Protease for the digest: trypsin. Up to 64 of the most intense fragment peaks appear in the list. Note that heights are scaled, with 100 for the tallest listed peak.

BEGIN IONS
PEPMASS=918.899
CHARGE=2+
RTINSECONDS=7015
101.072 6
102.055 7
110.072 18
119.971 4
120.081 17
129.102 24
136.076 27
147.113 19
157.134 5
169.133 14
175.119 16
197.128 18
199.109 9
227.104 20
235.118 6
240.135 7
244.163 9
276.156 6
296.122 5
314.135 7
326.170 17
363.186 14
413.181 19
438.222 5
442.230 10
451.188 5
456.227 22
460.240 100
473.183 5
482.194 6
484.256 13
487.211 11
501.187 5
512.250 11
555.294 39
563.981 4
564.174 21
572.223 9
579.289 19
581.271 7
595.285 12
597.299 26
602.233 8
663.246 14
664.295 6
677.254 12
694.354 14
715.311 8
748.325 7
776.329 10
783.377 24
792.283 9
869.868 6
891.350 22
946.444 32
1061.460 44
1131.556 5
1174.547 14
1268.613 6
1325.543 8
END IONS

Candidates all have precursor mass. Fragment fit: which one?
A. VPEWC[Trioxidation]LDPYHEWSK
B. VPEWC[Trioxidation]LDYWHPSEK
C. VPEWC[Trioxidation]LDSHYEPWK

The answer is B.

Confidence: 90%
Labelled peaks: y4 460.24, y8 1061.46, y7 946.44, imm(Y) 136.08, y5 597.30, y1-18 129.10, y6 783.38, b7 891.35, internal PEWC[Trioxidation] 564.17, internal PE 227.10, y1 147.11, internal PEW 413.18, y5-18 579.29, imm(H) 110.07, b2 197.13, b3 326.17, y9 1174.55, y3 363.19, b5 663.25, a2 169.13, a4 484.26, internal PEWC[Trioxidation]L 677.25, b4 512.25, internal YWH 487.21, b6 776.33, y4-18 442.23, internal PE-28 199.11, internal PEWC[Trioxidation]LD 792.28, internal DYWH 602.23, y10 1325.54, imm(E) 102.06, internal PSE 314.14, internal HP 235.12, y2 276.16, internal PSE-18 296.12